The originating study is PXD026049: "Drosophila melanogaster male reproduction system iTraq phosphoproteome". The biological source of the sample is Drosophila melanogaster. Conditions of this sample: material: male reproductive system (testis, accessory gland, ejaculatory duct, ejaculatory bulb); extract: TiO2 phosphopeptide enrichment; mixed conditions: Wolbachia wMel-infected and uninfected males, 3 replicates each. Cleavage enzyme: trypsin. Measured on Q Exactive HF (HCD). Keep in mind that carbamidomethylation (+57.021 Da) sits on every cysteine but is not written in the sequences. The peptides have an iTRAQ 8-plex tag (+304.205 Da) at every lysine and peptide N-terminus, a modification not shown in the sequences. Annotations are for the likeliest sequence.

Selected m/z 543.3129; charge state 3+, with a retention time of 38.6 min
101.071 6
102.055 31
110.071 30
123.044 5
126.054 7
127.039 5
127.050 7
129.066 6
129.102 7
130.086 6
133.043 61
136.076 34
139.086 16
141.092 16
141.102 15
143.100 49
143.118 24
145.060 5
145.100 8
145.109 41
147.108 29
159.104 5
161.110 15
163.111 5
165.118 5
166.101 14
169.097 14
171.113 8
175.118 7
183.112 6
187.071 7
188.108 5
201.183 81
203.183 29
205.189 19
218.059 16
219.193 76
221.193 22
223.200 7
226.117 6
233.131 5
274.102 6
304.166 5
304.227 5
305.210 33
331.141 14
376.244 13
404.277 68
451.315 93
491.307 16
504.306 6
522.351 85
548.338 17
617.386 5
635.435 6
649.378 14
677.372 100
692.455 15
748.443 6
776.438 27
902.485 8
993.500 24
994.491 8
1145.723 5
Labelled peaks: y1 +K 451.32; y2 +A 522.35; y3 +L 635.44; y4 +G 692.46; b1 +V 404.28; b2 +S 491.31; b4 +GE 677.37; b5 +V 776.44; b7 +CG 993.50; a4 649.38; a5 748.44; int(SGE) 274.10; int(CGL) 331.14; imm. E 102.06; imm. C(cam) 133.04; whole tag 305.21
Likeliest peptide: VSGEVCGLAK
Confidence: confident
Other candidates: nothing close
Modifications: only the fixed ones | Calculated monoisotopic mass: 1626.9225 Da | Share of listed intensity explained: 45% | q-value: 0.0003 | From protein: Superoxide dismutase [Cu-Zn] (Sod1, P61851) | Taxon: Drosophila melanogaster | Precursor neutral mass: 1626.917 Da | Residues whose order the peaks leave open: G3-E4